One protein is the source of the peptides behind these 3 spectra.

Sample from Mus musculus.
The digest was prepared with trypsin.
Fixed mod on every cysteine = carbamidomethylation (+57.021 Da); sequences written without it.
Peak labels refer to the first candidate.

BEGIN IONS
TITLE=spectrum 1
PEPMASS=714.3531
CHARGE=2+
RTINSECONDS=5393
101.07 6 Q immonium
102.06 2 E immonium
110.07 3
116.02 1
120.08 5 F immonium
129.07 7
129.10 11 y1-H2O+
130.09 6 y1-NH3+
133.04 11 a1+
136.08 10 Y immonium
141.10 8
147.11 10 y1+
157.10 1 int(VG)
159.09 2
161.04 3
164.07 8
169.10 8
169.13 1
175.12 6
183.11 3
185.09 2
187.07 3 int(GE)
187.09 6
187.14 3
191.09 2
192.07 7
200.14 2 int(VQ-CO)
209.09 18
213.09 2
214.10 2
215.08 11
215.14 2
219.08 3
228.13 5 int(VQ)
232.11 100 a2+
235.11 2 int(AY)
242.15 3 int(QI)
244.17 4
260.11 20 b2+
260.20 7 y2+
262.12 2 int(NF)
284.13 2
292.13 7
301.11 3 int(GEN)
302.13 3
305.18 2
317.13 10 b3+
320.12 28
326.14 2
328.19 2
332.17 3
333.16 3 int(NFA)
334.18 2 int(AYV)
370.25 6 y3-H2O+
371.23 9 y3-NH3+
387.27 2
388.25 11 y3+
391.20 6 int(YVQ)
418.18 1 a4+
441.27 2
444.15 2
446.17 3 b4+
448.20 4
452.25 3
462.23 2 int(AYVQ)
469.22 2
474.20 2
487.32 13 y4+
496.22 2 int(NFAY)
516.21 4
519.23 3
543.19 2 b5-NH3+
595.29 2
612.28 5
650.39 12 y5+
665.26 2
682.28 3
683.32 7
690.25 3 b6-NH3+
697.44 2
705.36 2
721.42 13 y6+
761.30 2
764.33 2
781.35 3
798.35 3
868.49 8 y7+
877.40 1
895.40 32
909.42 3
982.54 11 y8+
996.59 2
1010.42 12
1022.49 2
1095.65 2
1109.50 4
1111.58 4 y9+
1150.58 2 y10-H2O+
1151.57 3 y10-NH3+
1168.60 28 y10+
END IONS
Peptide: CVGENFAYVQIK (confidence 99%)

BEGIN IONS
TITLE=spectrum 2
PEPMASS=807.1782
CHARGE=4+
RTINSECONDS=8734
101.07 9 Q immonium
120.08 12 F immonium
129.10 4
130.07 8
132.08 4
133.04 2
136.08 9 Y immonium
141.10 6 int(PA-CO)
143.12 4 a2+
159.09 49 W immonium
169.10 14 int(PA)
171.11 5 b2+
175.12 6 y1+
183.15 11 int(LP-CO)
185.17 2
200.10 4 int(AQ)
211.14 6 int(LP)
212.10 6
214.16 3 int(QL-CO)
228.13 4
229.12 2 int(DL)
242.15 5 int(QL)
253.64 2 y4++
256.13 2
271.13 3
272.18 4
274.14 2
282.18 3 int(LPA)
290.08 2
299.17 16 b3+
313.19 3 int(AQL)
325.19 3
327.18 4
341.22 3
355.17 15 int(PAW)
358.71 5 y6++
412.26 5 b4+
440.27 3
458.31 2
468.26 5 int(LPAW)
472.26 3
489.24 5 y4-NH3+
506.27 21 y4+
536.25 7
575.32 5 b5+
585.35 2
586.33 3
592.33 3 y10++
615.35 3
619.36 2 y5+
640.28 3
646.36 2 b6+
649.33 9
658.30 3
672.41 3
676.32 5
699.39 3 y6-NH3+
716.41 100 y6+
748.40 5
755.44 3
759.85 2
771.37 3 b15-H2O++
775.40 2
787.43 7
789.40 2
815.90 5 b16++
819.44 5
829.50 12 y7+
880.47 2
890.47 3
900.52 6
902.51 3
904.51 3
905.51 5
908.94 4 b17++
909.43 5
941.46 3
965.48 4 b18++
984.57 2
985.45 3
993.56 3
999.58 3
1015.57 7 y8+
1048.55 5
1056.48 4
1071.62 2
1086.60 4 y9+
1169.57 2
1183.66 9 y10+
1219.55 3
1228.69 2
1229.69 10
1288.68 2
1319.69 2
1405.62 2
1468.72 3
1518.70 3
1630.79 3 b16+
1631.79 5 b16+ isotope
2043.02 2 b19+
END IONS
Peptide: VAQLYADLDGGFTHAAWLLPAWLPLPSFR (confidence 99%)
Apparently also in the isolation window: SVCETVLMDFDALVQAQTGLGTAAVIVM[+15.9949]DR, 4+, precursor 807.40. Ions: 536.25 = y4+, 649.33 = y5+, 748.40 = y6+, 819.44 = y7+, 1048.55 = y10+

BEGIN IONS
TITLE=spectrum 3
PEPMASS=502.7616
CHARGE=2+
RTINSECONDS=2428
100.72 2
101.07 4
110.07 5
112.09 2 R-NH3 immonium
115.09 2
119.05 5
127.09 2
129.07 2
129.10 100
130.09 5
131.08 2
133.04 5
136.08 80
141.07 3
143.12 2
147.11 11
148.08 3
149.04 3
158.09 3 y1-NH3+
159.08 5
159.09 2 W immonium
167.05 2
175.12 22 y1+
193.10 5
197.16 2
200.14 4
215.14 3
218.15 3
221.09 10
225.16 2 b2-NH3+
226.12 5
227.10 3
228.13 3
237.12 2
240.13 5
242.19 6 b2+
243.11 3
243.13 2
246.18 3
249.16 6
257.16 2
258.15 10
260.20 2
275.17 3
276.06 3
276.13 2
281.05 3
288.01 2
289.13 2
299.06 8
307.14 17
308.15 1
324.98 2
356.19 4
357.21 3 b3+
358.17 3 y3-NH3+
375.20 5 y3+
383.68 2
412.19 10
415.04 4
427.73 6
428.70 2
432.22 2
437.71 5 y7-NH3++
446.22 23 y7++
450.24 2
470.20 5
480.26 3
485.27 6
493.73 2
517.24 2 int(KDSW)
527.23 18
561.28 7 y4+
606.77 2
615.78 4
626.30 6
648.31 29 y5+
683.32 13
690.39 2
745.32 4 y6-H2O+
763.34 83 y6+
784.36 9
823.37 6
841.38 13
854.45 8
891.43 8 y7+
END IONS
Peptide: LKDSWAER (confidence 99%)
Apparently also in the isolation window: YGTGVGYCK, 2+, precursor 502.73. Ions: 147.11 = y1+, 221.09 = b2+, 307.14 = y2+, 470.20 = y3+, 527.23 = y4+, 626.30 = y5+, 683.32 = y6+, 784.36 = y7+, 841.38 = y8+

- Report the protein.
  Lanosterol 14-alpha demethylase (Cyp51a1, Q8K0C4).

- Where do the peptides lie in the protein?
  VAQLYADLDGGFTHAAWLLPAWLPLPSFR (223-251), LKDSWAER (411-418), CVGENFAYVQIK (449-460).

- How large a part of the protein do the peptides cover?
  10% of the protein: 49 of 503 residues.